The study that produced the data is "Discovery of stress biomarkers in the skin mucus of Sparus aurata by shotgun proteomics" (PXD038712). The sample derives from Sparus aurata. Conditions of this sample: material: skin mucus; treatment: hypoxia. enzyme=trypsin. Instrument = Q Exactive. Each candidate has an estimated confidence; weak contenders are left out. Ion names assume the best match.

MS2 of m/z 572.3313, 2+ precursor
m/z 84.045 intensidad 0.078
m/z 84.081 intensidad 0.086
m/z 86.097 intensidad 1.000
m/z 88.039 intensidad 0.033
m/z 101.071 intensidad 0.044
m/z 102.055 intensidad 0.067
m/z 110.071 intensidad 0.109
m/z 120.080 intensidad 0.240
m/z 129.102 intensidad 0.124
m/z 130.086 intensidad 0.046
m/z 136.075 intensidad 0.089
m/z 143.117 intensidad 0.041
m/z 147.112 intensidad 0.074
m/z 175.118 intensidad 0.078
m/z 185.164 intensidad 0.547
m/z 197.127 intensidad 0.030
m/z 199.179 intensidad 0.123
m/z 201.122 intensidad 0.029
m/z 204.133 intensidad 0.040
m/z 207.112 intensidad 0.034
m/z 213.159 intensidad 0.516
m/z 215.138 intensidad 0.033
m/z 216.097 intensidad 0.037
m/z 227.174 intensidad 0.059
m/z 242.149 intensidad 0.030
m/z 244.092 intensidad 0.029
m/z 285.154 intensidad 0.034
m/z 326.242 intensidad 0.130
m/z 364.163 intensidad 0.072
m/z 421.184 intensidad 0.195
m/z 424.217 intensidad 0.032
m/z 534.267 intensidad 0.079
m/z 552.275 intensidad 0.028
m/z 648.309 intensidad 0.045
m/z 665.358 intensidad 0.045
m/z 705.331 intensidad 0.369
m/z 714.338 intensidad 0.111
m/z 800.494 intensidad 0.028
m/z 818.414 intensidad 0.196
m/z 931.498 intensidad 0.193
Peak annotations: 84.08: immonium K-NH3; 86.10: immonium L/I; 129.10: y1-H2O; 130.09: y1-NH3; 147.11: y1; 185.16: a2; 199.18: internal-LL-CO; 204.13: y2; 213.16: b2; 227.17: internal-LL; 285.15: internal-LGN; 326.24: b3; 364.16: y3; 421.18: y4; 534.27: y5; 648.31: y6; 705.33: y7; 818.41: y8; 931.50: y9
Sequences that fit: {"LVLLGNIGC[Carbamidomethyl]GK": "very high"}
Chemical formula: C50H90N14O14S; Precursor error: -0.1 ppm; Share of listed intensity explained: 76%; Bond coverage: 9 of 10; From protein: Uncharacterized LOC115588455 (LOC115588455, A0A671TVD5); Protein positions: 19-29